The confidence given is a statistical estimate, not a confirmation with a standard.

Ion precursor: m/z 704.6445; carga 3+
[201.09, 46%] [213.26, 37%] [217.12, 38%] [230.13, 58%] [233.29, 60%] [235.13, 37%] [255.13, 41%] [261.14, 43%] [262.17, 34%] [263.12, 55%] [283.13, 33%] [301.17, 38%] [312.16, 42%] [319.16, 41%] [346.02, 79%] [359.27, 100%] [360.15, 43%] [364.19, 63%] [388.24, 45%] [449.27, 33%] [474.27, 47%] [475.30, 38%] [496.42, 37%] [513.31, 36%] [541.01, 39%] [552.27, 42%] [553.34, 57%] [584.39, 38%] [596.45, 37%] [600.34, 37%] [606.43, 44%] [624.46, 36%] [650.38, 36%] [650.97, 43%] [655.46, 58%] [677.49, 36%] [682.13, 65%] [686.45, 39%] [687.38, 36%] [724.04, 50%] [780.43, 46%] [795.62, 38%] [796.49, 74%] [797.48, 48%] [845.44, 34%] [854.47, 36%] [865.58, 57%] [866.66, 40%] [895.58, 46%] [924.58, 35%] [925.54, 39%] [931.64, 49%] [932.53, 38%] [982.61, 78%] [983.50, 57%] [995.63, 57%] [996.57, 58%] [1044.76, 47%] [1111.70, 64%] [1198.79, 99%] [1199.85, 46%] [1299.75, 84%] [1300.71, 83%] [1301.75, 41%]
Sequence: [Acetyl]-M[Oxidation]ESFLFTSESVNEGHPDK
Probability correct: 0.99
Backbone bonds with an ion: 10 of 17; Measured neutral mass: 2110.912 Da
Identified fragments:
[201.09, 46%][unknown] [213.26, 37%][unknown] [217.12, 38%][unknown] [230.13, 58%][unknown] [233.29, 60%][unknown] [235.13, 37%][unknown] [255.13, 41%][unknown] [261.14, 43%][unknown] [262.17, 34%][unknown] [263.12, 55%][unknown] [283.13, 33%][unknown] [301.17, 38%][unknown] [312.16, 42%][unknown] [319.16, 41%][b2] [346.02, 79%][unknown] [359.27, 100%][y3] [360.15, 43%][unknown] [364.19, 63%][unknown] [388.24, 45%][unknown] [449.27, 33%][unknown] [474.27, 47%][unknown] [475.30, 38%][unknown] [496.42, 37%][y4] [513.31, 36%][unknown] [541.01, 39%][unknown] [552.27, 42%][unknown] [553.34, 57%][y5 or b4] [584.39, 38%][unknown] [596.45, 37%][unknown] [600.34, 37%][unknown] [606.43, 44%][unknown] [624.46, 36%][unknown] [650.38, 36%][y12++] [650.97, 43%][unknown] [655.46, 58%][unknown] [677.49, 36%][unknown] [682.13, 65%][unknown] [686.45, 39%][unknown] [687.38, 36%][unknown] [724.04, 50%][y13++] [780.43, 46%][b13++ or y14++] [795.62, 38%][unknown] [796.49, 74%][y7] [797.48, 48%][y7 M+1] [845.44, 34%][unknown] [854.47, 36%][unknown] [865.58, 57%][unknown] [866.66, 40%][unknown] [895.58, 46%][y8] [924.58, 35%][unknown] [925.54, 39%][unknown] [931.64, 49%][unknown] [932.53, 38%][unknown] [982.61, 78%][y9] [983.50, 57%][unknown] [995.63, 57%][unknown] [996.57, 58%][unknown] [1044.76, 47%][unknown] [1111.70, 64%][y10] [1198.79, 99%][y11] [1199.85, 46%][y11 M+1] [1299.75, 84%][y12] [1300.71, 83%][y12 M+1] [1301.75, 41%][unknown]

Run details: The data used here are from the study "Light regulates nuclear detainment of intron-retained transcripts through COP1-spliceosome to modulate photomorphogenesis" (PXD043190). Derived from Arabidopsis thaliana. Sample conditions: genotype: DCS4 overexpression (Flag tag); treatment: immunoprecipitation bait DCS4 (Flag tag). The protease here was trypsin. Tandem mass spectra were obtained on Orbitrap Fusion by means of HCD fragmentation. MS2 resolution: low (0.5 m/z tolerance).